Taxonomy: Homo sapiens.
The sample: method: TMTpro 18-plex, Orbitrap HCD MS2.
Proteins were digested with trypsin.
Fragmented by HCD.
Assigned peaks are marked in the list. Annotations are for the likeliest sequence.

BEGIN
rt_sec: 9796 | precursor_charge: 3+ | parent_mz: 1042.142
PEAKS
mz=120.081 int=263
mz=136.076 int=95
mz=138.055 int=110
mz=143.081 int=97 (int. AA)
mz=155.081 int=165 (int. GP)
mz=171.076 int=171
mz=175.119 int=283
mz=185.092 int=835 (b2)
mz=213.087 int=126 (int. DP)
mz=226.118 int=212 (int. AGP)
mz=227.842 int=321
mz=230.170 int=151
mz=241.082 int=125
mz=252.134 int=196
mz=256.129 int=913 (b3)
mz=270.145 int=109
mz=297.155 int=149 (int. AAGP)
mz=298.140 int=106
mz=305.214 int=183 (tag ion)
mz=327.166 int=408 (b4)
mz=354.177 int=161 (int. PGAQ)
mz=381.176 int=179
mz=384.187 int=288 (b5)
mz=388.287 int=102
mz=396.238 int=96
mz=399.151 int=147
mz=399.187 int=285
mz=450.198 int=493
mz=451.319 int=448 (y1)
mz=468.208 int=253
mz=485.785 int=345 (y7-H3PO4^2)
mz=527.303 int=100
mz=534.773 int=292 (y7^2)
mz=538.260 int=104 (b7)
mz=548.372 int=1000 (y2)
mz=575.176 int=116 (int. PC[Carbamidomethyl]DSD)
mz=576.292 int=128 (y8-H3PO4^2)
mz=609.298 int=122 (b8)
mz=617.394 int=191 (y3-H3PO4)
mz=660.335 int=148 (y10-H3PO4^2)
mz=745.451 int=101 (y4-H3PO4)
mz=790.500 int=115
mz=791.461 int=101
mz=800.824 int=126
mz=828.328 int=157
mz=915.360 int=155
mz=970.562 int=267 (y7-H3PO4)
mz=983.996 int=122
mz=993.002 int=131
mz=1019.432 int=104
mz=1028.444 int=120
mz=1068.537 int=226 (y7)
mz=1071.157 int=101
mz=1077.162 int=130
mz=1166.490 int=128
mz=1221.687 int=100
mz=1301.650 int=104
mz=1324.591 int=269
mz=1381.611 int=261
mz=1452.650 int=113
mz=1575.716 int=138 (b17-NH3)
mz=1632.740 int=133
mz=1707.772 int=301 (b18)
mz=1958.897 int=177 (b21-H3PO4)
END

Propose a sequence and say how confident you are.
[Acetyl]-AAAAGPGAALSPRPC[Carbamidomethyl]DSDPAT[Phospho]PGAQS[Phospho]PK[TMTpro]
Assignment confidence: 0.98

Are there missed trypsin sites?
No site was missed.

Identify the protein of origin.
PHD finger protein 10 (PHF10, Q8WUB8), residues 2 to 29.